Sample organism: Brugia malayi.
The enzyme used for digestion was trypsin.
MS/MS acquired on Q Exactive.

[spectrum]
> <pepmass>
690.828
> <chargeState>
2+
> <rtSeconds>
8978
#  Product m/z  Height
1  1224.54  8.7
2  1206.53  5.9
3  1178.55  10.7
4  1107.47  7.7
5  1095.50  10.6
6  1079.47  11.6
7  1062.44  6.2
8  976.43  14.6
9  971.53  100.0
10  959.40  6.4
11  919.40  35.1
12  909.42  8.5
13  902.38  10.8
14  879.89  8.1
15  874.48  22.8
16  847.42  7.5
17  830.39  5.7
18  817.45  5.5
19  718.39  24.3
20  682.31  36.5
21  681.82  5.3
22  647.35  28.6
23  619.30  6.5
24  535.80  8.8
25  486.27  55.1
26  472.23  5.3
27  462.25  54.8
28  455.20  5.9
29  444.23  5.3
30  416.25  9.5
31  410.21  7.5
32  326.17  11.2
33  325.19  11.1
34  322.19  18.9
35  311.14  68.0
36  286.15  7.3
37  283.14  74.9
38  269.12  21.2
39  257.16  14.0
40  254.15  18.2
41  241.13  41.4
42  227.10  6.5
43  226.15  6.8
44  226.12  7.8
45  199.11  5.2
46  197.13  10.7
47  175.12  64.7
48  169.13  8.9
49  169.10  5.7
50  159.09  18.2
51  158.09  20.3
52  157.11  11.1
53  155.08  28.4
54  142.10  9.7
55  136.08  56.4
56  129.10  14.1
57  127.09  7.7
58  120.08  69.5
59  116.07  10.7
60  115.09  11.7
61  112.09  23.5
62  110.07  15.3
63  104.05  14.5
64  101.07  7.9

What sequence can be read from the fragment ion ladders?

Precursor (2+) at m/z 690.828: neutral mass 1379.641 Da.

y ladder as read from the C-terminus, with water plus a proton (19.018) as the base:
y1 175.12: +156.10 = R
y(n) 462.25: +287.13 = a gap that could be M + R, or T + W
y(n) 909.42: +447.17 = an unassigned stretch
y(n) 1095.50: +186.08 = W
y(n) 1224.54: +129.04 = E
Whole peptide (MH+) minus the last y ion: 156.11 = R

b series (read from the N-terminus; start 1.007, a proton):
b2 286.15: +285.14 = a gap that could be E + R, or V + W
b3 472.23: +186.08 = W
b4 619.30: +147.07 = F
b(n) 919.40: +300.10 = an unassigned stretch
b(n) 976.43: +57.03 = G
b(n) 1107.47: +131.04 = M
b(n) 1206.53: +99.06 = V
Delta (MH+ - H2O - last b): 156.11 = R

From these steps alone: REWF{300.10}GMVR.

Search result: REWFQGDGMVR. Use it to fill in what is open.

The gap of 300.10 is QGD, calculated 300.107.
The whole peptide comes to 1379.640 Da, against 1379.641 measured.

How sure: 99%
Assigned peaks: 101.07 immonium Q, 104.05 immonium M, 112.09 immonium R-NH3, 120.08 immonium F, 157.11 y1-H2O, 158.09 y1-NH3, 159.09 immonium W, 175.12 y1, 257.16 y2-NH3, 269.12 b2-NH3, 286.15 b2, 444.23 a3, 455.20 b3-NH3, 462.25 y4, 472.23 b3, 619.30 b4, 681.82 precursor-H2O^2, 682.31 precursor-NH3^2, 902.38 b7-NH3, 909.42 y8, 919.40 b7, 959.40 b8-NH3, 976.43 b8, 1079.47 a9, 1095.50 y9, 1107.47 b9, 1178.55 a10, 1206.53 b10, 1224.54 y10